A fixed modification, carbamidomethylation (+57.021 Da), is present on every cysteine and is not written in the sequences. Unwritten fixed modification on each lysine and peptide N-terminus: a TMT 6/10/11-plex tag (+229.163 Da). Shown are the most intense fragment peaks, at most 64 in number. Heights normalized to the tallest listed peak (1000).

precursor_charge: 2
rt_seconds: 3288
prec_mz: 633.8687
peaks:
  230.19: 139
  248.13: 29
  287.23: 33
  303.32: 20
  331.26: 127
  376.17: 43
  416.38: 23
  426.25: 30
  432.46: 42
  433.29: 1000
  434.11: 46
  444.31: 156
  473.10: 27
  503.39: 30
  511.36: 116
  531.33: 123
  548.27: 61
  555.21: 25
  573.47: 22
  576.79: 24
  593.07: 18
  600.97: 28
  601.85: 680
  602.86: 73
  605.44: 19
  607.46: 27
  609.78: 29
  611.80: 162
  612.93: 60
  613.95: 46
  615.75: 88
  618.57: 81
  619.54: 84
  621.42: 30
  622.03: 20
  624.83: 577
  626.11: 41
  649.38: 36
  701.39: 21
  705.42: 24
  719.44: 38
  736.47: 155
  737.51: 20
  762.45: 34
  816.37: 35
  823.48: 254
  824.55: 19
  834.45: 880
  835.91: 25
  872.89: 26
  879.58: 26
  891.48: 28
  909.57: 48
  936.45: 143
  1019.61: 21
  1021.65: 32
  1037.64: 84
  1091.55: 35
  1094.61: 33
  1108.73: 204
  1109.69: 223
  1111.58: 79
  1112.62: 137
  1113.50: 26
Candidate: TLSSTDGK, probability 99%
Modified residues: only the fixed ones
Monoisotopic mass: 1265.7233 Da
Backbone bonds with an ion: 7 of 7
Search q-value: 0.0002
From protein: Uncharacterized protein (PAPYR_5575, A0ABQ8UHA3)
Residues: 136-143
Measured neutral mass: 1265.723 Da
Annotation:
mz,ion
303.32,a1
331.26,b1
376.17,y1
426.25,b2-H2O
433.29,y2
434.11,y2 13C
444.31,b2
503.39,a3
531.33,b3
548.27,y3
618.57,b4
624.83,precursor-H2O++
649.38,y4
701.39,b5-H2O
719.44,b5
736.47,y5
737.51,y5 13C
816.37,b6-H2O
823.48,y6
824.55,y6 13C
834.45,b6
891.48,b7
936.45,y7

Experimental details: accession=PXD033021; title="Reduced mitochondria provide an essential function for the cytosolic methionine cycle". In terms of species, the sample is from Paratrimastix pyriformis. Digestion enzyme: trypsin. Peptides were fragmented with CID and the spectra were recorded on Orbitrap Fusion. Expect fragment mass errors of up to 0.5 m/z.